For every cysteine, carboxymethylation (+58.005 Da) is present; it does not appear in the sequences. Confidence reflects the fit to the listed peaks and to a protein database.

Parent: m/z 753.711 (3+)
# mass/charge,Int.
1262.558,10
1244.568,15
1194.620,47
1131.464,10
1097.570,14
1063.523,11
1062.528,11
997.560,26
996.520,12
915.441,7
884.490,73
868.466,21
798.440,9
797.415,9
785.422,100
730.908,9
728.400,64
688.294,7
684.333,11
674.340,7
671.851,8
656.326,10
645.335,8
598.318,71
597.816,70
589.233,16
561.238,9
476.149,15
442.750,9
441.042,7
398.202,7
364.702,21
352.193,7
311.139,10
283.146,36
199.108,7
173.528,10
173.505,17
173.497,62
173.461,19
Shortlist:
1. GGCEAIVDTGTSLIVGPVEEVR (prob. 0.90)
Elemental formula: C95H159N25O36S
Matched intensity: 38%
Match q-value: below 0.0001
Observed mass: 2258.111 Da
Order not shown by the fragments: G1-A5, V7-L13, P17-R22
Labelled peaks: y6++ (364.702), y8++ (442.750), b5 (476.149), a6 (561.238), b6 (589.233), y6 (728.400), y7 (785.422), y8 (884.490), b12-H2O (1131.464), b13-H2O (1244.568), b13 (1262.558)

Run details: Sample source (organism): Sus scrofa. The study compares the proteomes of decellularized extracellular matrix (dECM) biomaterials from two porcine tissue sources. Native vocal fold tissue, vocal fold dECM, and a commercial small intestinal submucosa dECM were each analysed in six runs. Sample conditions: material: vocal fold; treatment: native (not decellularized). enzyme=trypsin. Mass spectrometer used: Orbitrap Fusion.